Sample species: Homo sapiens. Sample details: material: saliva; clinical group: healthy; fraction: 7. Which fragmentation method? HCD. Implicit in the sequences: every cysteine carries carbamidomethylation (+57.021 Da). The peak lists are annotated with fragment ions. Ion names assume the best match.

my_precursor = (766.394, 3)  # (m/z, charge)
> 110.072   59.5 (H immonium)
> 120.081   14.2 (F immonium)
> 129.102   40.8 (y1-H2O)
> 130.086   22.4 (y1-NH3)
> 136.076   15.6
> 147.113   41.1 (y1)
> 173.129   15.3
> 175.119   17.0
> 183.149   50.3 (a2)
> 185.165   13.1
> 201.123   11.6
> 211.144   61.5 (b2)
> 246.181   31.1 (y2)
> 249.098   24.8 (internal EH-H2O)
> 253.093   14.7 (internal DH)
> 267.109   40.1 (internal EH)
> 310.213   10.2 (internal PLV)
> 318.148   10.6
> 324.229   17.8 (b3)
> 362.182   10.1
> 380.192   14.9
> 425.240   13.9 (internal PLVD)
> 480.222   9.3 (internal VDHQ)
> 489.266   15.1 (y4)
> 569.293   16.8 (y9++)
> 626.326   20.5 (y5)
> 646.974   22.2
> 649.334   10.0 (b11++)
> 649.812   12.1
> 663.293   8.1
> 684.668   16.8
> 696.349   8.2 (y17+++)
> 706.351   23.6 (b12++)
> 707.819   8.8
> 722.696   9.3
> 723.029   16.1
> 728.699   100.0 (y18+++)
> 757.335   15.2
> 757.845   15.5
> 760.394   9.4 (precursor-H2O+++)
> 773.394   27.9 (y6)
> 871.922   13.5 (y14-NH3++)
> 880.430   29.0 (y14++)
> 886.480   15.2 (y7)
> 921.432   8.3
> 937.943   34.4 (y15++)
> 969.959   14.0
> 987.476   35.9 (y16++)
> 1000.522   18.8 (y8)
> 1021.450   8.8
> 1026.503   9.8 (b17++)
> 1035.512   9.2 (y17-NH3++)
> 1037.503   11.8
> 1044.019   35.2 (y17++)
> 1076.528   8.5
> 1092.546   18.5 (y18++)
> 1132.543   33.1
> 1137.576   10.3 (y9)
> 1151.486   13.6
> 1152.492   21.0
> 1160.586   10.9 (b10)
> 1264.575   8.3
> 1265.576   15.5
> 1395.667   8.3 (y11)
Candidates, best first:
1. LPLVDHQVEEHNIFHNEVK | 0.99
Observed mass: 2296.160 Da; Stretches of unproven order: H6-V8, N16-E17